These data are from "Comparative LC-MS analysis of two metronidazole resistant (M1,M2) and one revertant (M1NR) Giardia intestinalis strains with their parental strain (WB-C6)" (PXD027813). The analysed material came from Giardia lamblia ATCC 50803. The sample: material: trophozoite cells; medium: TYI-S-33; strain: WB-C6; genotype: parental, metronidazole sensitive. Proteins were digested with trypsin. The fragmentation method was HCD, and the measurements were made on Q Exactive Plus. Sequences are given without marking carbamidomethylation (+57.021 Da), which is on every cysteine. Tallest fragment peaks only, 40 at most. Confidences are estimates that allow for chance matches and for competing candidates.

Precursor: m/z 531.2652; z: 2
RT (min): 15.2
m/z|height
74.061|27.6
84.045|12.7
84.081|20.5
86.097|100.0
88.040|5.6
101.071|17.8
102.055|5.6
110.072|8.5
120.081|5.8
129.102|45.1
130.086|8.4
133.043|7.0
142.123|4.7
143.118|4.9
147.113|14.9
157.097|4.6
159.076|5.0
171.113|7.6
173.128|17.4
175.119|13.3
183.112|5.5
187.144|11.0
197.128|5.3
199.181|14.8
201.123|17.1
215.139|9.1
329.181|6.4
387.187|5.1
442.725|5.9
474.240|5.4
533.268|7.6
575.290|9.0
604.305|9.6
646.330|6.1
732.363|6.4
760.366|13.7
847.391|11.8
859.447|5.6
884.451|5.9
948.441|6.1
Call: ITDQATAADR - 99%
Modified residues: none
Mass error: +0.9 ppm
Share of listed intensity explained: 48%
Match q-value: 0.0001
Protein: SMC1 beta-like protein (GL50803_0016188, A8BPQ8)
Residues: 582-591
Protein's organism: Giardia intestinalis
Annotation: 74.061 [T immonium], 84.045 [Q-NH3 immonium], 86.097 [L/I immonium], 88.040 [D immonium], 101.071 [Q immonium], 175.119 [y1], 187.144 [a2], 197.128 [b2-H2O], 215.139 [b2], 533.268 [y5], 604.305 [y6], 732.363 [y7], 847.391 [y8], 948.441 [y9]